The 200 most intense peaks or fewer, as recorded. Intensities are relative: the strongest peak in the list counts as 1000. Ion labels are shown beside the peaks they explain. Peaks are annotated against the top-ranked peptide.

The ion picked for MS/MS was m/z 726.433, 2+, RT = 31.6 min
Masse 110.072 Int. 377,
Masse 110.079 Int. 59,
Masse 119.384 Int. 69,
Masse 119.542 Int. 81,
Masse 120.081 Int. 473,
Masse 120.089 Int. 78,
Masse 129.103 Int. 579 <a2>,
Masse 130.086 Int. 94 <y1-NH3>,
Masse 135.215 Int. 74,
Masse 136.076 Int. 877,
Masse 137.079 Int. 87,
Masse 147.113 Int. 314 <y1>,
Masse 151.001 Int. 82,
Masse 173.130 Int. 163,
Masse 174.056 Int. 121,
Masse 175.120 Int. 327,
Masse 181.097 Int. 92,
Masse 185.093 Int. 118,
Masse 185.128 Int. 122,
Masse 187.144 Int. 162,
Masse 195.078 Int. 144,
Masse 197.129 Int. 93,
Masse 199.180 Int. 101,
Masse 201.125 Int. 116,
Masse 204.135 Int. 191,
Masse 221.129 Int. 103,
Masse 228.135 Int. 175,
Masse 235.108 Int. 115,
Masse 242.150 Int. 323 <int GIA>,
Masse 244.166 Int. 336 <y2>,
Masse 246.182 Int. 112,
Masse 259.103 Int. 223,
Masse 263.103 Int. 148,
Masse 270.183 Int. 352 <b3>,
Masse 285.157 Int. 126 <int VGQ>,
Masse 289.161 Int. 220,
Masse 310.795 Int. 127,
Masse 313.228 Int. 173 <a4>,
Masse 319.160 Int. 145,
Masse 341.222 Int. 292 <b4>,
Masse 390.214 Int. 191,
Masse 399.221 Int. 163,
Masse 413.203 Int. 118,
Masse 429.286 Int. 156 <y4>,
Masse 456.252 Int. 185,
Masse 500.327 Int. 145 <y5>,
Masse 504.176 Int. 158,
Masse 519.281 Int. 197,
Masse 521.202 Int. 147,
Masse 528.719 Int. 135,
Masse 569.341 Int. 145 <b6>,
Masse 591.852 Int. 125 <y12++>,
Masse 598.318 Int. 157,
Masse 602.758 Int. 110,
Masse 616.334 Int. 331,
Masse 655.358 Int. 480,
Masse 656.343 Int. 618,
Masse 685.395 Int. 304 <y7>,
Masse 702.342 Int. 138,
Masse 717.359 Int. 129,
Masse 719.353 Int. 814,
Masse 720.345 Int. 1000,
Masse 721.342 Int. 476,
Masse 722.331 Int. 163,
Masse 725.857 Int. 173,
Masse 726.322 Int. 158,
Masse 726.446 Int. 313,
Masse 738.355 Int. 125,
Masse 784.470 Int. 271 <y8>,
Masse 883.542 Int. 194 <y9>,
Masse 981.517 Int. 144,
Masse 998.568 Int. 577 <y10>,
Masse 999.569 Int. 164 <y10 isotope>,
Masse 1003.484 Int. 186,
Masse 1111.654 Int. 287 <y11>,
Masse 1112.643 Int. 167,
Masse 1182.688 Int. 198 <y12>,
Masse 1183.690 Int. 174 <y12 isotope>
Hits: {"VGIAIDVVGQAGKPK": "firm, 99%"}
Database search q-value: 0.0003 | From protein: 26S proteasome non-ATPase regulatory subunit 2 (Rpn1, Q9VW54) | Residues: 857-871 | Observed mass: 1450.851 Da | Order not fixed by the main ion series: V1-I3, G9-Q10, G12-K13

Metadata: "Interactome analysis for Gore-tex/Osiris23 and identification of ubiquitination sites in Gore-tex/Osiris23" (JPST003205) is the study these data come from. Sampled organism(s): Drosophila melanogaster. The sample: strain: Schneider 2 (S2) cells; material: cultured cells; medium: Sf-900II serum-free medium. Enzymatic digestion was performed using trypsin.